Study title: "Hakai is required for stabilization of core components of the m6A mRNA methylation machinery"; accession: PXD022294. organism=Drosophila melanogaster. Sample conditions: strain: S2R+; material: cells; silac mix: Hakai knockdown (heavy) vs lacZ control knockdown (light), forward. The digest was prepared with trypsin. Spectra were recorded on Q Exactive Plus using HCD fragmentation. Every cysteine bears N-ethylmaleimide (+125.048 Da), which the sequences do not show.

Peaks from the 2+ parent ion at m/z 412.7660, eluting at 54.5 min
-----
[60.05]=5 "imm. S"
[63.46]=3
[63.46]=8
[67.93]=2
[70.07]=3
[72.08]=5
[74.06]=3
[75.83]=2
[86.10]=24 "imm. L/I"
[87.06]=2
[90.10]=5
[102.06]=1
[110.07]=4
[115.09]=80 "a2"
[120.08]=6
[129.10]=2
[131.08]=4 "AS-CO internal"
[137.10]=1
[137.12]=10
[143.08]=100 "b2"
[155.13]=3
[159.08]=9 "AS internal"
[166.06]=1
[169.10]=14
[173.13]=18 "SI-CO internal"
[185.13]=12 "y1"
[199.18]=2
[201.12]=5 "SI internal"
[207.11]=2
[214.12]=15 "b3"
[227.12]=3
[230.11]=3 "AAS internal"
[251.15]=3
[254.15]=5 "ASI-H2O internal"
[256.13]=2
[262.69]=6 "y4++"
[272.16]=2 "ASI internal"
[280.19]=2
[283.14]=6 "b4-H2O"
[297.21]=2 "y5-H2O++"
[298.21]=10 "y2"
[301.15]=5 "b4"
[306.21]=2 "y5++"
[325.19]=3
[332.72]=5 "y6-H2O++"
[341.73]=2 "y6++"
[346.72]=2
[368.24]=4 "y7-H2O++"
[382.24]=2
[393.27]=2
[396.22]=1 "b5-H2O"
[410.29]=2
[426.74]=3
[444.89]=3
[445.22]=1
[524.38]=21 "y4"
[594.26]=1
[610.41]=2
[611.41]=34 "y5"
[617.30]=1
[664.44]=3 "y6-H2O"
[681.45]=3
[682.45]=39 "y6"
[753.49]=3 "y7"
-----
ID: AAASIILR[Label:13C(6)15N(4)]
Estimated probability: 0.99
PTMs: a heavy SILAC label on R8
Elemental formula: C30[13C]6H67N7[15N]4O10
Monoisotopic mass: 823.5155 Da
Share of listed intensity explained: 79%
Cleavages seen: 6 of 7
Protein: T-complex protein 1 subunit alpha (CCT1, P12613)
Protein positions: 374-381
Taxon: Drosophila melanogaster
Measured neutral mass: 823.517 Da
Residues the ladder does not order: none